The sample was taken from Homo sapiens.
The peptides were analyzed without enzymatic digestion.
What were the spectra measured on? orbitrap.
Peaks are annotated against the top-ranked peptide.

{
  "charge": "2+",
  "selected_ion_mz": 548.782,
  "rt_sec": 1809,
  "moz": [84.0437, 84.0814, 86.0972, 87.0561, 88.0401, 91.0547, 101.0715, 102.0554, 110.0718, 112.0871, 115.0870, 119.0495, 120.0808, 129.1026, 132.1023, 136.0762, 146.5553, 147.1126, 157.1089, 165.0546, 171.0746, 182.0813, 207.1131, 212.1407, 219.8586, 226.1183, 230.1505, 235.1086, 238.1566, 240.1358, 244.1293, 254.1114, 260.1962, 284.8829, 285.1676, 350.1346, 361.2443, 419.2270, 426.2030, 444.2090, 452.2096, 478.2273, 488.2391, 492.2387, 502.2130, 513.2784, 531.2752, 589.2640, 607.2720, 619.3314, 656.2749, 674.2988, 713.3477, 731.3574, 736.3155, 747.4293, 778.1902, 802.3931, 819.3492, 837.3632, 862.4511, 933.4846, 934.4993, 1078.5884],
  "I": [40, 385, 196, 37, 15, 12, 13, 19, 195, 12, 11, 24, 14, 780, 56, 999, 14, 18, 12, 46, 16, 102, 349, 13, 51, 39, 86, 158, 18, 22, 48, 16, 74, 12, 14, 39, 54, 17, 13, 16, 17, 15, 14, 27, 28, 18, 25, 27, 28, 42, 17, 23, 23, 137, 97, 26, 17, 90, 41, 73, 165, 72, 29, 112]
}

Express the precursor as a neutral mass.
The neutral mass is 1095.549 Da, from (m/z − 1.00728) × 2.

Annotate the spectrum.
84.04: imm(E-H2O), 84.08: imm(K-NH3), 86.10: imm(L/I), 88.04: imm(D), 102.06: imm(E), 132.10: y1, 136.08: imm(Y), 207.11: a2, 212.14: internal TK-H2O, 230.15: internal TK, 235.11: b2, 244.13: internal DK, 260.20: y2, 350.13: b3, 361.24: y3, 444.21: internal ADKE, 478.23: b4, 502.21: internal DKEE, 589.26: b5-H2O, 607.27: b5, 619.33: y5, 736.32: b6, 747.43: y6, 819.35: b7-H2O, 837.36: b7, 862.45: y7, 933.48: y8

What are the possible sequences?
YADKEETKL
Conf.: secure
Other possibilities: none found

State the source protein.
Pleckstrin homology-like domain family B member 3 (PHLDB3, Q6NSJ2), residues 566 to 574.

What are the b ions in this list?
b2, b3, b4, b5, b6 and b7.

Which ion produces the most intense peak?
The ion at m/z 136.0762 is imm(Y), corresponding to the immonium ion of tyrosine.

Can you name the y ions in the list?
y1, y2, y3, y5, y6, y7 and y8.